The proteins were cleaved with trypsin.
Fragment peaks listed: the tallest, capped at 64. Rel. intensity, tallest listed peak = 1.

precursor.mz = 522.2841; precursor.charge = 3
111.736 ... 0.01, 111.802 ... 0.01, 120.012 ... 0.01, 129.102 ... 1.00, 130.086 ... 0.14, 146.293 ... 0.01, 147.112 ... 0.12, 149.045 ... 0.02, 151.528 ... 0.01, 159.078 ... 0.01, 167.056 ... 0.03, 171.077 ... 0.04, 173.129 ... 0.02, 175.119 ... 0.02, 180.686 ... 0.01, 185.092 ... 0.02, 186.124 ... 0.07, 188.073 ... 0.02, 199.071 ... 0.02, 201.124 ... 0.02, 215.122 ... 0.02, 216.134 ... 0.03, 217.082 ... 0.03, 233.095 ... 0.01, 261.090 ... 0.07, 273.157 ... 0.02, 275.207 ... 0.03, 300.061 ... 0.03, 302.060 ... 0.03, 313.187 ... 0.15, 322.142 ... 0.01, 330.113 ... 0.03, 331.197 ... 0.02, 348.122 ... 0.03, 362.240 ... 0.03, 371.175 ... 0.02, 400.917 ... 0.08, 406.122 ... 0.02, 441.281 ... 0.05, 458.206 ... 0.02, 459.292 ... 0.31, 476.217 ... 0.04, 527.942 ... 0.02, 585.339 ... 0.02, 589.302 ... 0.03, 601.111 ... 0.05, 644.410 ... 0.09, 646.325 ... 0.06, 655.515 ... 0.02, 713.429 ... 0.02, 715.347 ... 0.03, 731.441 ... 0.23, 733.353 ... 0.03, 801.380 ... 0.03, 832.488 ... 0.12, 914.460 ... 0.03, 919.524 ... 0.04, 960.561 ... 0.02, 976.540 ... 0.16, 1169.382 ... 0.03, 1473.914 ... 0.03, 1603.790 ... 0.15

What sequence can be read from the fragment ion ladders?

With m/z 522.2841 and charge 3+, the precursor has a neutral mass of 1563.830 Da.

The y ladder begins at 19.018 (water plus a proton) and is read from the C-terminus:
y1 147.112: +128.094 = K
y2 275.207: +128.095 = K
y3 362.240: +87.033 = S
y4 459.292: +97.052 = P
y6 644.410: +185.118 = maybe G + K; order not shown
y7 731.441: +87.031 = S
y8 832.488: +101.047 = T
y9 919.524: +87.036 = S
y10 976.540: +57.016 = G
From the last y ion to the whole peptide (MH+): 588.30 = unidentified residues

b series | from N-terminus | start H+ (1.007):
b 476.217: +475.210 = unidentified residues
b 589.302: +113.085 = L/I
b 646.325: +57.023 = G
b 733.353: +87.028 = S

Combined: [475.210 Da]LGSTS[185.118 Da]PSKK. These steps give only the mass of each gap. Each L may be isoleucine.

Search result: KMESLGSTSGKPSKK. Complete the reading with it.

475.210 Da is KMES, whose residues add up to 475.210.
185.118 Da is GK, whose residues add up to 185.116.
The peptide's calculated mass is 1563.829 Da.

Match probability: 99%
Fragment ions: 129.102 is y1-H2O+, 130.086 is y1-NH3+, 147.112 is y1+, 173.129 is int. SL-CO, 185.092 is int. PS, 186.124 is int. GK, 199.071 is int. ES-H2O, 201.124 is int. SL, 216.134 is int. SK, 217.082 is int. ES, 233.095 is int. ME-CO, 261.090 is int. ME, 273.157 is int. SGK, 275.207 is y2+, 313.187 is int. KPS, 330.113 is int. MES-H2O, 348.122 is int. MES, 362.240 is y3+, 371.175 is b3-H2O+, 441.281 is y4-H2O+, 458.206 is b4-H2O+, 459.292 is y4+, 476.217 is b4+, 589.302 is b5+, 644.410 is y6+, 646.325 is b6+, 713.429 is y7-H2O+, 715.347 is b7-H2O+, 731.441 is y7+, 733.353 is b7+, 832.488 is y8+, 919.524 is y9+, 976.540 is y10+